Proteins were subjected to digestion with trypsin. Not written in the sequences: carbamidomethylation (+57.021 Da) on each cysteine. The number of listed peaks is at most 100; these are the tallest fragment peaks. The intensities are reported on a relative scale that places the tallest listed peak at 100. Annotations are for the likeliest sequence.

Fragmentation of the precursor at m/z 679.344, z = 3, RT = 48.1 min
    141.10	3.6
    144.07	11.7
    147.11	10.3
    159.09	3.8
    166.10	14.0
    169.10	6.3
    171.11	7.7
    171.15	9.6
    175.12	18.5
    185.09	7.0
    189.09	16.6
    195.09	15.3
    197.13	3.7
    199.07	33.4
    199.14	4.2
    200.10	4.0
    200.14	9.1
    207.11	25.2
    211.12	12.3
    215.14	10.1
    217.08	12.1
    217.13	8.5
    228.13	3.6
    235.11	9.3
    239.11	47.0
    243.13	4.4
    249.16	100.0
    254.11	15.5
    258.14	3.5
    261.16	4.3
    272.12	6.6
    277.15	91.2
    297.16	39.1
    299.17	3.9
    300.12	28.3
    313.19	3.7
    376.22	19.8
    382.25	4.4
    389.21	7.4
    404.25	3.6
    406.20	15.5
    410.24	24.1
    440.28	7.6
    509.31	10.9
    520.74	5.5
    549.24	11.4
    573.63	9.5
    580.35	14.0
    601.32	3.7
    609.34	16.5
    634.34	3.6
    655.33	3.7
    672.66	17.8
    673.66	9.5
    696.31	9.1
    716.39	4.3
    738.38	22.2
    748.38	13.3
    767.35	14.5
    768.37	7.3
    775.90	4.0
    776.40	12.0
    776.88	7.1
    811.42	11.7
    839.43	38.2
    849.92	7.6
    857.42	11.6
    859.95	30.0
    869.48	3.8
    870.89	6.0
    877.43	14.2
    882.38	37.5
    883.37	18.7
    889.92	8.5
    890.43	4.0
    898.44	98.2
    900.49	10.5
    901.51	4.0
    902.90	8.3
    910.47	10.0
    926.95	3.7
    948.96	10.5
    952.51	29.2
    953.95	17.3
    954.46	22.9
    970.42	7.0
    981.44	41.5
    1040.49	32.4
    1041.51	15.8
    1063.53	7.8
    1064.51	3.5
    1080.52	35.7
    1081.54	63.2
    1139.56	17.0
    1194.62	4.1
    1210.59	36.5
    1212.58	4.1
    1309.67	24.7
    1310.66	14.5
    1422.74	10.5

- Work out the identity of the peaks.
  m/z 147.11: y1
m/z 404.25: y3
m/z 634.34: y5
m/z 748.38: y6
m/z 877.43: y7
m/z 1040.49: y8
m/z 520.74: y8^2
m/z 1139.56: y9
m/z 1210.59: y10
m/z 1309.67: y11
m/z 655.33: y11^2
m/z 1422.74: y12
m/z 775.90: y13^2
m/z 811.42: y14^2
m/z 859.95: y15^2
m/z 573.63: y15^3
m/z 910.47: y16^2
m/z 217.08: b2
m/z 258.14: y2-H2O
m/z 199.07: b2-H2O
m/z 300.12: b3-H2O
m/z 189.09: a2
m/z 673.66: prec-NH3^3
m/z 297.16: int PAQ
m/z 313.19: int AQI
m/z 410.24: int PAQI
m/z 509.31: int PAQIV
m/z 580.35: int PAQIVA

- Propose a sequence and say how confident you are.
  DTTPAQIVAVYENTEKEK [99%]